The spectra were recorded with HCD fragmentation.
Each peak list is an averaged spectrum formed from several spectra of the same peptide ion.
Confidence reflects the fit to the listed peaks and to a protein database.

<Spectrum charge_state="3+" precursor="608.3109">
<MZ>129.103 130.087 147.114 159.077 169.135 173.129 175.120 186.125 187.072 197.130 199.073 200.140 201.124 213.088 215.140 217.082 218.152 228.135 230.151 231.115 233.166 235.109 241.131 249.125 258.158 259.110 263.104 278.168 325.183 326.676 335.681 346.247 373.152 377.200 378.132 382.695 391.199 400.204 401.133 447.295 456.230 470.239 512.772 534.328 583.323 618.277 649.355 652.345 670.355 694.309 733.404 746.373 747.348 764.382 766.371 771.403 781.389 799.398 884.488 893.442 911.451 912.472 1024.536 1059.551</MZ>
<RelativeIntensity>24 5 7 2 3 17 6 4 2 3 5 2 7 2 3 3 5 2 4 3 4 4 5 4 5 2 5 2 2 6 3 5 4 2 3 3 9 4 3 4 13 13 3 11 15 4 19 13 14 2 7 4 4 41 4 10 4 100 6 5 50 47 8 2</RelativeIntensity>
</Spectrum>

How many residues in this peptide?
Residue count: 16.

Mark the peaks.
y1 (147.114), y2 (218.152), y3 (346.247), y4 (447.295), y5 (534.328), y6 (649.355), y6++ (325.183), y7 (764.382), y7++ (382.695), y8 (911.451), y8++ (456.230), y9 (1024.536), y9++ (512.772), b2 (258.158), b4 (470.239), b5 (583.323), b6 (670.355), b6++ (335.681), b7 (799.398), b7++ (400.204), b9 (1059.551), y1-H2O (129.103), y1-NH3 (130.087), y2-H2O (200.140), y2-NH3 (201.124), y7-H2O (746.373), y8-H2O (893.442), b2-NH3 (241.131), b6-H2O (652.345), b6-H2O++ (326.676), b7-H2O (781.389), b7-H2O++ (391.199), a7 (771.403), internal SE-H2O (199.073), internal PD (213.088), internal SE (217.082), internal TK (230.151), internal FD-CO (235.109), internal FD (263.104), internal FDD (378.132)

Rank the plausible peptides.
TRPDLSEIFDDSTKAK
Posterior probability: 99%

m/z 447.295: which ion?
mz=447.295; ion=y4; description=the last 4 residues (TKAK), charge 1+

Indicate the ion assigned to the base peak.
m/z 799.398 = b7; the first 7 residues (TRPDLSE), charge 1+.

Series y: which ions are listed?
y1, y2, y3, y4, y5, y6, y7, y8 and y9.